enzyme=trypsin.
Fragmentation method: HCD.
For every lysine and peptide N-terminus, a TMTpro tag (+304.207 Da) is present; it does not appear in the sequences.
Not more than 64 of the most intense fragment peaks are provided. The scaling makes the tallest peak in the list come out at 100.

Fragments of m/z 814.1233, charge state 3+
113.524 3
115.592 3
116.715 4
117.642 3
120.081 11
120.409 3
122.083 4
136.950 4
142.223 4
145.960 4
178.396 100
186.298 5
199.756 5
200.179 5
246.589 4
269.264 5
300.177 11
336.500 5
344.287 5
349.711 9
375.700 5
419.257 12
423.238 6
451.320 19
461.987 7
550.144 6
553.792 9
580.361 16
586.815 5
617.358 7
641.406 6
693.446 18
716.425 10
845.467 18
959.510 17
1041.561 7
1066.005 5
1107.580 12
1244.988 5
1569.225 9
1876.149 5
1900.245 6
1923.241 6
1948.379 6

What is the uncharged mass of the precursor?
From (m/z − 1.00728) × 3 we get 2439.348 Da.

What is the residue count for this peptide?
The peptide has 16 residues.

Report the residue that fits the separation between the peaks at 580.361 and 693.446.
They sit 113.085 apart, and that matches leucine or isoleucine (L/I) (residue mass 113.084).

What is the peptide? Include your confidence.
NPTVENFIEATNLLEK
P(correct): 99%

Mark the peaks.
120.081: imm(F)
419.257: b1
451.320: y1
580.361: y2
617.358: b3
693.446: y3
716.425: b4
845.467: b5
959.510: b6

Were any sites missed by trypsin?
Missed sites: 0.

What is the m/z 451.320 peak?
mz=451.320; ion=y1; description=the last residue (K), charge 1+

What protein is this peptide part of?
Mitochondrial import receptor subunit TOM70 (TOM70, P07213), residues 518 to 533.